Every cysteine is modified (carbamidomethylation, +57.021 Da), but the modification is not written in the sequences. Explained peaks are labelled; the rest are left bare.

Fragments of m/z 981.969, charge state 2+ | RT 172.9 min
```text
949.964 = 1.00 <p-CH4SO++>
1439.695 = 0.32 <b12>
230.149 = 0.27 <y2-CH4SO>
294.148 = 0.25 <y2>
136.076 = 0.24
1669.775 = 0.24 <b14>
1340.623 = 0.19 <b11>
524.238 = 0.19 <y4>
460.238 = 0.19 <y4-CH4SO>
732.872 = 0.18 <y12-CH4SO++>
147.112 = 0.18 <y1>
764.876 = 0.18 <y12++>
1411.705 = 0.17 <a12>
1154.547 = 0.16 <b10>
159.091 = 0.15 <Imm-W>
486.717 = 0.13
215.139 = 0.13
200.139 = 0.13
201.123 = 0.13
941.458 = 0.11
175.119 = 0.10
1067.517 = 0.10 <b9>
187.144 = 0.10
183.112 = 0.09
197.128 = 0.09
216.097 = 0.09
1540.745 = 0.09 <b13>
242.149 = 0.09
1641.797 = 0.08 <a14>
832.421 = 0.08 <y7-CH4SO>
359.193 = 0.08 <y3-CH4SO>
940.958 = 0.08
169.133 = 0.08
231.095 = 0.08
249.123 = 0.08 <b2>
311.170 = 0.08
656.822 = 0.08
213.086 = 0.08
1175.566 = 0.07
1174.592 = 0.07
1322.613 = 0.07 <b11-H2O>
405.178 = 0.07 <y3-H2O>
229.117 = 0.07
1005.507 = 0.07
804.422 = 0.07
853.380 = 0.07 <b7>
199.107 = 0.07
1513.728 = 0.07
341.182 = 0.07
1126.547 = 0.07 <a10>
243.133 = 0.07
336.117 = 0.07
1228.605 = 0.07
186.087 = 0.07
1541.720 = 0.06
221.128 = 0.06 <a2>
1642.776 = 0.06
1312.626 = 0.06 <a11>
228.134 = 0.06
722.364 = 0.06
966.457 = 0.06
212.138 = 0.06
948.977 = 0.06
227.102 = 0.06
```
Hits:
* FTADFRDLTSWVTEM(+15.99)K	almost certain
Monoisotopic mass: 1961.9193 Da; Explained intensity: 59%; Bonds covered: 10 of 15; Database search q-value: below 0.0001; Protein match: Spectrin alpha chain, non-erythrocytic 1 (sptan1, A0A8M9PQF2); Protein positions: 366-381; Species: Danio rerio; Precursor neutral mass: 1961.923 Da; Stretches of unproven order: F1-T2, A3-D4, F5-D7, L8-T9

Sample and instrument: The biological material was derived from Danio rerio. Sample details: material: whole brain homogenate. Cleavage enzyme: trypsin. The measurements were made on Q Exactive.